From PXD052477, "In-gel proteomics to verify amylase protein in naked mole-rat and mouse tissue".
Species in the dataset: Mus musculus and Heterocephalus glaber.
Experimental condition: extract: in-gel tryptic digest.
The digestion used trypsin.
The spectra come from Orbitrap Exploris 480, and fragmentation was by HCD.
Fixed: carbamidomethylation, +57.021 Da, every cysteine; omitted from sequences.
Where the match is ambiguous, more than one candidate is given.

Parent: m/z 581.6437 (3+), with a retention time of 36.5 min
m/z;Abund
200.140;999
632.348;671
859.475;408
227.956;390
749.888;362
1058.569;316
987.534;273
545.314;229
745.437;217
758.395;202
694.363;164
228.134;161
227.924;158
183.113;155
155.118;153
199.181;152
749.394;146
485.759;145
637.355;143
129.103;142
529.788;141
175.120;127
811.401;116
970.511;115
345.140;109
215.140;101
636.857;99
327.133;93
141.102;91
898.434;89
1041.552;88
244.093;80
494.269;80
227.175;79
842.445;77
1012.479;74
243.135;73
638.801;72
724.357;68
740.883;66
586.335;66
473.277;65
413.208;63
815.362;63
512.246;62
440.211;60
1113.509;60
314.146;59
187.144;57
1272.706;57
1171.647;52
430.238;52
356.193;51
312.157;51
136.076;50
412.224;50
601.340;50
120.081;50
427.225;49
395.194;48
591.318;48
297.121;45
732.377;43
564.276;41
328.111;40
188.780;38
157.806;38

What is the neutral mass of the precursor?
Evaluating 3 × (m/z − 1.00728) gives 1741.909 Da.

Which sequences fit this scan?
NIQDTLAQNLSGGQKR (secure, 99%)

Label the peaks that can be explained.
[(175.120, "y1"), (545.314, "y5"), (632.348, "y6"), (745.437, "y7"), (859.475, "y8"), (430.238, "y8++"), (987.534, "y9"), (494.269, "y9++"), (1058.569, "y10"), (529.788, "y10++"), (1171.647, "y11"), (586.335, "y11++"), (1272.706, "y12"), (636.857, "y12++"), (694.363, "y13++"), (758.395, "y14++"), (228.134, "b2"), (356.193, "b3"), (842.445, "y8-NH3"), (970.511, "y9-NH3"), (485.759, "y9-NH3++"), (1041.552, "y10-NH3"), (749.394, "y14-H2O++"), (749.888, "y14-NH3++"), (200.140, "a2"), (187.144, "int. TL-CO"), (215.140, "int. TL"), (244.093, "int. QD"), (314.146, "int. AQN"), (327.133, "int. QDT-H2O"), (345.140, "int. QDT"), (637.355, "y12++ isotope")]